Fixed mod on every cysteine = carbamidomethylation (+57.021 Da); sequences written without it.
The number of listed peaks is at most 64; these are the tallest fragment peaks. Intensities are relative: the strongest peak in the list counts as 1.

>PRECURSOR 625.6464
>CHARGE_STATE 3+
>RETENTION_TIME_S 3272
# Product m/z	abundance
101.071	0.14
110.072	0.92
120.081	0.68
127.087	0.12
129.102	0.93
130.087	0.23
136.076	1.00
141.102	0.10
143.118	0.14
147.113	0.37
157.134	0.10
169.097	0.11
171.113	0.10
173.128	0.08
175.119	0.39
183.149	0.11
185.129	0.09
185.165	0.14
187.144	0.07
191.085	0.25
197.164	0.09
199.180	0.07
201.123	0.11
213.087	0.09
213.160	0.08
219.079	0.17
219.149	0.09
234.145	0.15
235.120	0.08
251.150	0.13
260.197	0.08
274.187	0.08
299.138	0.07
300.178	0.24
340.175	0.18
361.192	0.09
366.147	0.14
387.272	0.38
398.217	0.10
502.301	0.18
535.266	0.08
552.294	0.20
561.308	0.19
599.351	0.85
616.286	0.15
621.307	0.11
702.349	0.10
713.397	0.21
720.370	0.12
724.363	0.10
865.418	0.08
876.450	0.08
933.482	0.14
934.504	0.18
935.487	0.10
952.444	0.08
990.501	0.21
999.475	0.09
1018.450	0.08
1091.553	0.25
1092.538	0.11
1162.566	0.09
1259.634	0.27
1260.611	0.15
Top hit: M(ox)AFIHPATGGYNPDLVR
Match confidence: high, 99%
Calculated monoisotopic mass: 1873.9145 Da; Backbone bonds with an ion: 14 of 16; Protein: Filamin-B (FLNB, O75369); Position in protein: 633-649; Cleavage: one end was not made by the enzyme
Fragment ions:
* 136.08 = immonium Y
* 110.07 = immonium H
* 599.35 = y5
* 120.08 = immonium F
* 175.12 = y1
* 387.27 = y3
* 1259.63 = y12
* 191.09 = a2
* 1091.55 = y10
* 300.18 = y5^2+
* 990.50 = y9
* 713.40 = y6
* 552.29 = b5-CH4SO
* 502.30 = y4
* 219.08 = b2
* 616.29 = b5
* 185.17 = int LV-CO
* 933.48 = y8
* 366.15 = b3
* 251.15 = int IH
* 621.31 = y12-H2O^2+
* 169.10 = int PA
* 141.10 = int PA-CO
* 398.22 = int FIH
* 999.48 = b10
* 1162.57 = y11
* 213.09 = int PD
* 235.12 = int HP
* 876.45 = y7
* 213.16 = int LV
* 274.19 = y2

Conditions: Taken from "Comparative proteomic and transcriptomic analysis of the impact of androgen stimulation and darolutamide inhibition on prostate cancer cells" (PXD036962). The analysed material came from Homo sapiens. Sample details: strain: VCaP; material: prostate cancer cell line. Digestion was done with trypsin. The measurements used Q Exactive Plus as the mass spectrometer and HCD for fragmentation.